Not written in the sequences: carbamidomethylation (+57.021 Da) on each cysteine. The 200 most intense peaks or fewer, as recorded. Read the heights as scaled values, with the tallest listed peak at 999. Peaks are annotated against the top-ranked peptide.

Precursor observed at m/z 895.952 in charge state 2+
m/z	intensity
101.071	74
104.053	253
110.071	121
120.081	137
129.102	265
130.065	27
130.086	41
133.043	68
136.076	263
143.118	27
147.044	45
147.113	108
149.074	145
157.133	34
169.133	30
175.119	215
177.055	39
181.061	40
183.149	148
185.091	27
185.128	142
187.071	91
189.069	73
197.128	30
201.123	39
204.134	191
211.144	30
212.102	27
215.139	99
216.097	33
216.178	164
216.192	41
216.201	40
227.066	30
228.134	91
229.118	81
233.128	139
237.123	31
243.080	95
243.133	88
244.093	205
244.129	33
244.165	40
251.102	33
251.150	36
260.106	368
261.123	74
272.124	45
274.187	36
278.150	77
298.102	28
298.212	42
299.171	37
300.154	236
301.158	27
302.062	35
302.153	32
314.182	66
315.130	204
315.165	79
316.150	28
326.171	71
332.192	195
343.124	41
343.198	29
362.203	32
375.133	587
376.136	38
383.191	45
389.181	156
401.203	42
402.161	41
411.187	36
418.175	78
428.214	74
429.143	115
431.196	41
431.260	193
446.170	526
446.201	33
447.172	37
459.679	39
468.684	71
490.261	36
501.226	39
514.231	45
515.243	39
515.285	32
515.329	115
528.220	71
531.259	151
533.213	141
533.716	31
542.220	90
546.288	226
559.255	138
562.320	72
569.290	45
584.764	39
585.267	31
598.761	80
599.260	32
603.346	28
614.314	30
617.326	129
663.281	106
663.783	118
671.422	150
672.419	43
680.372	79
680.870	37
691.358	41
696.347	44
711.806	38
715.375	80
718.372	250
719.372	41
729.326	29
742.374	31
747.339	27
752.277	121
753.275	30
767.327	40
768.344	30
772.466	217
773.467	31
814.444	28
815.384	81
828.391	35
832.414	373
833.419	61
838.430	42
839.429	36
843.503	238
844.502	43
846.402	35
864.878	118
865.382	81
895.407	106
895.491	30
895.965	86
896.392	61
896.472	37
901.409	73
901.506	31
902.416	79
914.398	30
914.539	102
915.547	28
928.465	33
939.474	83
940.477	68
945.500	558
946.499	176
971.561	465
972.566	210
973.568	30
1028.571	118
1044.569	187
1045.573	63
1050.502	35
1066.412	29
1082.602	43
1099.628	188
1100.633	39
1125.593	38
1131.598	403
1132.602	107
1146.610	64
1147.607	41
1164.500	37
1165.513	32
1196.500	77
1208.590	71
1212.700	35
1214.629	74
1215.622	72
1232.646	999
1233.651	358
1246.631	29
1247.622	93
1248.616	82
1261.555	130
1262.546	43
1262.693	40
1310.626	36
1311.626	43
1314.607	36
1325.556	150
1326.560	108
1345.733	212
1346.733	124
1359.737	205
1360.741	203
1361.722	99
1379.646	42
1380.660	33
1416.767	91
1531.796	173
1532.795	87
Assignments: [(147.113, "y1"), (204.134, "y2"), (332.192, "y3"), (431.260, "y4"), (546.288, "y5"), (617.326, "y6"), (718.372, "y7"), (832.414, "y8"), (945.500, "y9"), (1044.569, "y10"), (1131.598, "y11"), (1232.646, "y12"), (1345.733, "y13"), (1416.767, "y14"), (1531.796, "y15"), (260.106, "b2"), (375.133, "b3"), (446.170, "b4"), (559.255, "b5"), (747.339, "b7"), (846.402, "b8"), (129.102, "y1-H2O"), (130.086, "y1-NH3"), (314.182, "y3-H2O"), (315.165, "y3-NH3"), (815.384, "y8-NH3"), (928.465, "y9-NH3"), (1214.629, "y12-H2O"), (243.080, "b2-NH3"), (429.143, "b4-NH3"), (729.326, "b7-H2O"), (828.391, "b8-H2O"), (418.175, "a4"), (531.259, "a5"), (157.133, "AI-CO internal"), (185.128, "AI internal"), (187.071, "DA internal"), (197.128, "IT-H2O internal"), (215.139, "IT internal"), (216.097, "NT internal"), (228.134, "IN internal"), (244.093, "QD internal"), (300.154, "DAI internal"), (315.130, "QDA internal"), (401.203, "DAIT internal"), (402.161, "NTAD internal"), (428.214, "QDAI internal"), (101.071, "immonium Q"), (104.053, "immonium M"), (301.158, "DAI internal iso1"), (376.136, "b3 iso1"), (447.172, "b4 iso1"), (719.372, "y7 iso1"), (833.419, "y8 iso1"), (946.499, "y9 iso1"), (1045.573, "y10 iso1"), (1132.602, "y11 iso1"), (1215.622, "y12-H2O iso1"), (1233.651, "y12 iso1"), (1346.733, "y13 iso1"), (1532.795, "y15 iso1")]
Putative peptide: MQDAITSVINTADVQGK
ID confidence: 99%
Modifications: none
Formula: C74H127N21O28S
Calculated mass: 1789.8880 Da
Matched intensity: 50%
Precursor neutral mass: 1789.889 Da
Order not shown by the fragments: M1-Q2

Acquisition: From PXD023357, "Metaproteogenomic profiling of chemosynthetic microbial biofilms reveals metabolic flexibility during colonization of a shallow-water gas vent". Experimental condition: organism: microbial mat metagenome (Epsilon- and Gammaproteobacteria); material: filamentous microbial biofilm; setting: shallow-water marine gas vent, about 3 m depth; extract: total protein, Laemmli buffer and urea, in-gel trypsin digest; method: label-free nanoLC-MS/MS, C18, Q Exactive HF, data-dependent acquisition. Digest: trypsin.